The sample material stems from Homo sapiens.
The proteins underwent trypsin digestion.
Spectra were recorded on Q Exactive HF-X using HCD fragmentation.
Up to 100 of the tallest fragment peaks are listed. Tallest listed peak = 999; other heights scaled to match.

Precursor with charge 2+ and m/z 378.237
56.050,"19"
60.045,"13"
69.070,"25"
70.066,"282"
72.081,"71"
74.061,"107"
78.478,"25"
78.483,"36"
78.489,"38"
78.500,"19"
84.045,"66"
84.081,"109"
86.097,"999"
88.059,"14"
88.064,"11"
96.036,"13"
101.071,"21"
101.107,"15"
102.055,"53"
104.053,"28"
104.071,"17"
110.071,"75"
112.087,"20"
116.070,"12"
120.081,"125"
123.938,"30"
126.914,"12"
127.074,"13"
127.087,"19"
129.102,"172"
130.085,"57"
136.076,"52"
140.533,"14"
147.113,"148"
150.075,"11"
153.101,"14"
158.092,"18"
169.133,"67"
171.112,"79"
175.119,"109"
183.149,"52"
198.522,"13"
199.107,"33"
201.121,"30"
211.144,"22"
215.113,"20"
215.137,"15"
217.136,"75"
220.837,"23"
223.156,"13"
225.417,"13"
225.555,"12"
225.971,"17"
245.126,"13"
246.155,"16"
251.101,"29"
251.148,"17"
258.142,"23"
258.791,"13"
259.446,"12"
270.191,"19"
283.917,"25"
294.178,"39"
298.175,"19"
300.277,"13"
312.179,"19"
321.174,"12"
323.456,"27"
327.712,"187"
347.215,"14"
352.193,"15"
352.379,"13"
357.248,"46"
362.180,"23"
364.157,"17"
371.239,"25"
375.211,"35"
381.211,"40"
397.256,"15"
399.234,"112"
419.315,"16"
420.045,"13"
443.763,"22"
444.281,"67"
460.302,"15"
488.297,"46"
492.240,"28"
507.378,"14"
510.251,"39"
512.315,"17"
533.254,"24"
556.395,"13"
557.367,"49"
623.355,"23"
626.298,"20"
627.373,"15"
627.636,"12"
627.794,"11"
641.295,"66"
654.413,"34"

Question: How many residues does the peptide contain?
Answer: 7 residues.

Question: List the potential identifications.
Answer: TPISPLK
Conf.: confident
Next best: -

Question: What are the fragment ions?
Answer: y1 (147.113); y3 (357.248); y4 (444.281); y5 (557.367); y6 (654.413); y6^2 (327.712); b2 (199.107); y1-H2O (129.102); y1-NH3 (130.085); b3-H2O (294.178); b4-H2O (381.211); a1 (74.061); a2 (171.112); internal-PI-CO (183.149); internal-IS (201.121); internal-PI (211.144); internal-PIS (298.175); immonium S (60.045); immonium P (70.066); immonium K-NH3 (84.081); immonium L/I (86.097); immonium K (101.107)

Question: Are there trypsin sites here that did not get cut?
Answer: No missed cleavages.

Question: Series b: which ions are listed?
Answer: b2.

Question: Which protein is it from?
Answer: Anillin (ANLN, Q9NQW6), residues 320 to 326; it is shared, with other genes numbering 1.

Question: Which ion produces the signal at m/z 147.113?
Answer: m/z 147.113 represents y1, namely the last residue (K), charge 1+.